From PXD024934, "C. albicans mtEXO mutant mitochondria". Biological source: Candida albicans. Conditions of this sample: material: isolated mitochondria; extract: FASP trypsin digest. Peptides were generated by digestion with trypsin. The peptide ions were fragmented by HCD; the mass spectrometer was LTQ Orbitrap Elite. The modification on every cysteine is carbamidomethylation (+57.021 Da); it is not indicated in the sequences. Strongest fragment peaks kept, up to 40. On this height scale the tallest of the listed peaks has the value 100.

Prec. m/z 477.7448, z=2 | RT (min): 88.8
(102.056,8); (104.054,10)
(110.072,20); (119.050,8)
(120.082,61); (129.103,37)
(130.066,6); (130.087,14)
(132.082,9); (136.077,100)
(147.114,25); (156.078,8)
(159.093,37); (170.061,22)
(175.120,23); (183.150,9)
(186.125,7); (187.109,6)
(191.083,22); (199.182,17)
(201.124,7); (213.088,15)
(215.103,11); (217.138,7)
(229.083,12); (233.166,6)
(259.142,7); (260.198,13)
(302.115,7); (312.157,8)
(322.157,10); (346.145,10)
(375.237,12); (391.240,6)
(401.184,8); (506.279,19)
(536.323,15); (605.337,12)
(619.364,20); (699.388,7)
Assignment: YWDVMIK
How sure: 98%
PTMs: none
Elemental formula: C46H67N9O11S
Precursor mass error: +7.3 ppm
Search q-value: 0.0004
Measured neutral mass: 953.475 Da
Stretches of unproven order: Y1-W2, D3-V4
Annotation: 147.11: y1, 260.20: y2, 391.24: y3, 605.34: y5, 129.10: y1-H2O, 130.09: y1-NH3, 322.16: a2, 346.15: internal DVM, 401.18: internal WDV, 104.05: immonium M, 136.08: immonium Y, 159.09: immonium W